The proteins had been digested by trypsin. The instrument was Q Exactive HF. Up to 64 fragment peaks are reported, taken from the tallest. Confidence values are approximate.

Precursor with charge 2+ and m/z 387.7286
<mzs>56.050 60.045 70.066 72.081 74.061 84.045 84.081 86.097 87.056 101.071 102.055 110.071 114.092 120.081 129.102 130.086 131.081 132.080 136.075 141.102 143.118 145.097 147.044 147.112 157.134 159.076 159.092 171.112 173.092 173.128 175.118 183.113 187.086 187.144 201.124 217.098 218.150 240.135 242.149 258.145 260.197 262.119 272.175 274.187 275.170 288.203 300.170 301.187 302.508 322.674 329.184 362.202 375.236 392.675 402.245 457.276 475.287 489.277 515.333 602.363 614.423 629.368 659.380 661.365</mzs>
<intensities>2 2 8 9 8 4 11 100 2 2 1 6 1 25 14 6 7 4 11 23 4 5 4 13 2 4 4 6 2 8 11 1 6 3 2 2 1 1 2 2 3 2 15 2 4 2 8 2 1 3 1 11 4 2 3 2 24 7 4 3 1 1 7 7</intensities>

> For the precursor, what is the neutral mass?
773.443 Da. Working: subtract the proton mass 1.00728 from the m/z, then multiply by 2.

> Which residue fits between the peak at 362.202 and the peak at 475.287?
The gap is 113.085, which matches leucine or isoleucine (L/I), residue mass 113.084.

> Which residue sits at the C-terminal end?
Lysine (K).

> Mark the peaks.
imm. S 60.045
imm. K-NH3 84.081
imm. L/I 86.097
y1-H2O 129.102
y1-NH3 130.086
y1 147.112
imm. W 159.092
y4-NH3 2+ 173.092
y2-NH3 201.124
y2 218.150
y3-NH3 258.145
a2 272.175
y3 275.170
b2 300.170
y6-NH3 2+ 322.674
LSGA internal 329.184
y4 362.202
y5-H2O 457.276
y5 475.287
y6 661.365

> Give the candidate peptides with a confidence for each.
LWLSGAK (confidence 0.99)
Likely interfering peptide: LGLNSLR [z=2] - b2 171.112, y1 175.118, y2 288.203, y3 375.236, y4 489.277, y5 602.363, y6 659.380